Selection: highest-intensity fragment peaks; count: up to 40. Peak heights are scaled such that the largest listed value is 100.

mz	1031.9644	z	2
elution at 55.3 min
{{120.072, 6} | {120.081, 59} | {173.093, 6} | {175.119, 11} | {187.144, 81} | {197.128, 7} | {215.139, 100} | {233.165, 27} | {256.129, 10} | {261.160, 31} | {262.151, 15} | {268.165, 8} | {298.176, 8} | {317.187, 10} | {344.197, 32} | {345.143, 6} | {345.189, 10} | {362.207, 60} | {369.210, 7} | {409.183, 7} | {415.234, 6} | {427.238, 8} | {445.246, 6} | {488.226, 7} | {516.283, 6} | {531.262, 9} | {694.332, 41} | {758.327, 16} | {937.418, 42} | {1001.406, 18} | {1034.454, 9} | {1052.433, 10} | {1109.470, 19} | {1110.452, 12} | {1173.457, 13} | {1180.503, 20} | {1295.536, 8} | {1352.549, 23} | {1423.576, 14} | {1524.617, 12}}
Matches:
1. TIFLTAGDAGN[Deamidated]GADYWM[Oxidation]SR (high)
PTMs: deamidation on N11 and oxidation on M17 | Formula: C90H131N23O31S | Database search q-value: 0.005 | Residues whose order the peaks leave open: T1-I2, L4-A9, G10-N11, G12-D14, Y15-W16
Fragment ions: 175.119 y1 | 262.151 y2 | 409.183 y3 | 758.327 y5 | 1001.406 y8 | 1173.457 y10 | 215.139 b2 | 362.207 b3 | 345.189 y3-CH4SO | 694.332 y5-CH4SO | 937.418 y8-CH4SO | 1109.470 y10-CH4SO | 1180.503 y11-CH4SO | 1352.549 y13-CH4SO | 1423.576 y14-CH4SO | 197.128 b2-H2O | 344.197 b3-H2O | 187.144 a2 | 173.093 internal-TA | 233.165 internal-IF-CO | 261.160 internal-IF | 120.081 immonium F

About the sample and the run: Sample conditions: material: conidial surface peptides (trypsin shaving); medium: potato dextrose agar. Digest: trypsin. The peptides were measured on Q Exactive HF.